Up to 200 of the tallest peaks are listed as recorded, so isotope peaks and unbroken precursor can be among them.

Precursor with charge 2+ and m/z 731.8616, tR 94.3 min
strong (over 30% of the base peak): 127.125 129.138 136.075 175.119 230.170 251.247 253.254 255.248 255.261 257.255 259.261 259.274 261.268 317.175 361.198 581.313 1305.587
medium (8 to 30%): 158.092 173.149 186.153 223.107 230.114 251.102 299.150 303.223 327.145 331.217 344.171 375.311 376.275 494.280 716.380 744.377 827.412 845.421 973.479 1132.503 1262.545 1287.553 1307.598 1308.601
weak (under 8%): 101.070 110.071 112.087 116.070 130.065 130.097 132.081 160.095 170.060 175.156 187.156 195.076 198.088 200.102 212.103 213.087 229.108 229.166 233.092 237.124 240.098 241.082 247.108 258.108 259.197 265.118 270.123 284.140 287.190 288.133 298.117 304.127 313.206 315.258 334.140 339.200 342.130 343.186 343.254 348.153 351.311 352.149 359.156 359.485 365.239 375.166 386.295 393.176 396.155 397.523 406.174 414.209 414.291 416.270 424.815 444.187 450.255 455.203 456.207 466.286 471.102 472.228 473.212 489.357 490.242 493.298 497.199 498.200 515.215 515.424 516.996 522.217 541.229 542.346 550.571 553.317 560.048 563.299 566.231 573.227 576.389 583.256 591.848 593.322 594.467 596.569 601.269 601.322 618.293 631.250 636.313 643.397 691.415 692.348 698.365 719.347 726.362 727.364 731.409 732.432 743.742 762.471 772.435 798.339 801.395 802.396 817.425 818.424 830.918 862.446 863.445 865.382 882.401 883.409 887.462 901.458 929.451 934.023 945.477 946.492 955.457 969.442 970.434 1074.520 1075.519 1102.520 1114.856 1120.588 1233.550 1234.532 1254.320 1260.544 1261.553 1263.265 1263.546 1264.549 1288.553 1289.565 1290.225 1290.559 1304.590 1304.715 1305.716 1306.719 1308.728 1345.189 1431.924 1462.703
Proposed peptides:
1. (tmt)-TYSYTQEWR - very high, 99%
Mods: a TMT 6/10/11-plex tag on the N-terminus
Molecular formula: C64[13C]4H96N15[15N]O20
Matched intensity: 37%
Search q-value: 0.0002
Precursor neutral mass: 1461.709 Da
What each peak is: 175.119 [y1]; 361.198 [y2]; 490.242 [y3]; 618.293 [y4]; 719.347 [y5]; 882.401 [y6]; 969.442 [y7]; 1132.503 [y8]; 331.217 [b1]; 494.280 [b2]; 581.313 [b3]; 744.377 [b4]; 845.421 [b5]; 973.479 [b6]; 1102.520 [b7]; 158.092 [y1-NH3]; 343.186 [y2-H2O]; 344.171 [y2-NH3]; 472.228 [y3-H2O]; 473.212 [y3-NH3]; 601.269 [y4-NH3]; 865.382 [y6-NH3]; 563.299 [b3-H2O]; 726.362 [b4-H2O]; 827.412 [b5-H2O]; 303.223 [a1]; 466.286 [a2]; 553.317 [a3]; 716.380 [a4]; 817.425 [a5]; 334.140 [internal SYT-H2O]; 352.149 [internal SYT]; 359.156 [internal TQE]; 375.166 [internal YTQ-H2O]; 393.176 [internal YTQ]; 444.187 [internal QEW]; 515.215 [internal YSYT]; 522.217 [internal YTQE]; 101.070 [imm(Q)]; 112.087 [imm(R-NH3)]; 136.075 [imm(Y)]; 230.170 [intact tag]; 127.125 [tag reporter]; 129.138 [tag reporter]; 727.364 [b4-H2O 13C]; 818.424 [a5 13C]; 883.409 [y6 13C]

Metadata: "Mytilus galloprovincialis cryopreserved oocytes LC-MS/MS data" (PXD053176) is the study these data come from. Species sampled: Mytilus galloprovincialis. Sample conditions: material: oocytes; multiplexed conditions: seawater control, DMSO 1.5 M, ethylene glycol 1.5 M, each cryoprotectant with flash freezing or monitored slow freezing; fraction: 3. Digested with trypsin. Which instrument? LTQ Orbitrap Elite.